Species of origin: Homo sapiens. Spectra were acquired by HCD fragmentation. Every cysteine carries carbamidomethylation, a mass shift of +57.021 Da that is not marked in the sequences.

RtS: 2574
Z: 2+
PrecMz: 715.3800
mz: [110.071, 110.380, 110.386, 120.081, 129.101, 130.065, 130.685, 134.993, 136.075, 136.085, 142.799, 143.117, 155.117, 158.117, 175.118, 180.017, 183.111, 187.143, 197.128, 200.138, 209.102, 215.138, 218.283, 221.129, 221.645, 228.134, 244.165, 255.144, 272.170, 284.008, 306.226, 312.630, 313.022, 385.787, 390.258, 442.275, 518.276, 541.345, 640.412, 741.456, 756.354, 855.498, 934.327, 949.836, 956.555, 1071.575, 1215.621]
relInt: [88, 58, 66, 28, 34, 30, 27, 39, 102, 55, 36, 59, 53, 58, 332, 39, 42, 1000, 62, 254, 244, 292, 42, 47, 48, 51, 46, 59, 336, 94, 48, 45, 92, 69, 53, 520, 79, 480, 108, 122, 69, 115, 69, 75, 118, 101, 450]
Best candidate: TLGSDTNTVVGLPR
Probability correct: 99%
Competing matches: none found
Formula: C60H104N18O22; Calculated monoisotopic mass: 1428.7573 Da; Mass error: -8.3 ppm; Bond coverage: 10 of 13; Protein's organism: Homo sapiens; Precursor neutral mass: 1428.745 Da; Order taken from the database: T1-L2, G3-S4, G11-L12
Ion assignments: 175.118 -> y1, 187.143 -> a2, 197.128 -> b2-H2O, 215.138 -> b2, 244.165 -> a3, 255.144 -> y2-NH3, 272.170 -> y2, 442.275 -> y4, 541.345 -> y5, 640.412 -> y6, 741.456 -> y7, 855.498 -> y8, 956.555 -> y9, 1071.575 -> y10, 1215.621 -> y12